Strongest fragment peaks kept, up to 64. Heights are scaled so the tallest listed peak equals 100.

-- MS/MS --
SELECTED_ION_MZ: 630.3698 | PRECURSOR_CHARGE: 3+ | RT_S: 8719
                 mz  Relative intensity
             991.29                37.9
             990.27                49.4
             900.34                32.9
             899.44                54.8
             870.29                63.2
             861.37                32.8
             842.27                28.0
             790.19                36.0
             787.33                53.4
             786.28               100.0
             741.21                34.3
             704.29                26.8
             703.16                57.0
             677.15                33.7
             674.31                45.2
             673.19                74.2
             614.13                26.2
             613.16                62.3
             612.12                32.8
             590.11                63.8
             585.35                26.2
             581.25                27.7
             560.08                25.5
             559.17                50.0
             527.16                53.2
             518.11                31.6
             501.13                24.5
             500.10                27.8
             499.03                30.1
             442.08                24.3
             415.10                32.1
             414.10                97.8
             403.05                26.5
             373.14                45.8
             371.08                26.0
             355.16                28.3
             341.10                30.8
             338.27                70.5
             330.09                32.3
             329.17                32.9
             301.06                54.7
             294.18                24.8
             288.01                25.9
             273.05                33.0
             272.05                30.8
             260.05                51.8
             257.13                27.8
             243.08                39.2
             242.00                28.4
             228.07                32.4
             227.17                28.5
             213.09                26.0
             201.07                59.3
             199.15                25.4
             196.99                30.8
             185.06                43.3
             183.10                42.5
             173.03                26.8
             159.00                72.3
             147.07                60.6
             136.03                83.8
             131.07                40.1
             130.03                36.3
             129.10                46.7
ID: KKFDAISAELLNWILK
Reliability: 99%
Error: +2.8 ppm
Intensity explained: 40%
Cleavages seen: 12 of 15
Source protein: Utrophin (UTRN, P46939)
Residues: 690-705
Protein's organism: Homo sapiens
Ion assignments: 129.10 = b2^2+, 147.07 = y1, 159.00 = immonium W, 242.00 = y2-H2O, 257.13 = b2, 260.05 = y2, 288.01 = b8^3+, 355.16 = y3-H2O, 373.14 = y3, 559.17 = y4, 590.11 = b5, 673.19 = y5, 703.16 = b6, 704.29 = b6 13C, 786.28 = y6, 787.33 = y6 13C, 790.19 = b7, 861.37 = b8, 899.44 = y7, 900.34 = y7 13C, 990.27 = b9, 991.29 = b9 13C

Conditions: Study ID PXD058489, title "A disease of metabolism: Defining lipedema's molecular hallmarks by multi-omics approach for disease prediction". The material is from Homo sapiens. Conditions of this sample: run type: fraction series; material: subcutaneous adipose tissue; fraction: gel slice 1. Peptides were produced with trypsin as the protease. Measured on Orbitrap Fusion Lumos. Fragment masses are of low resolution, good to about 0.5 m/z.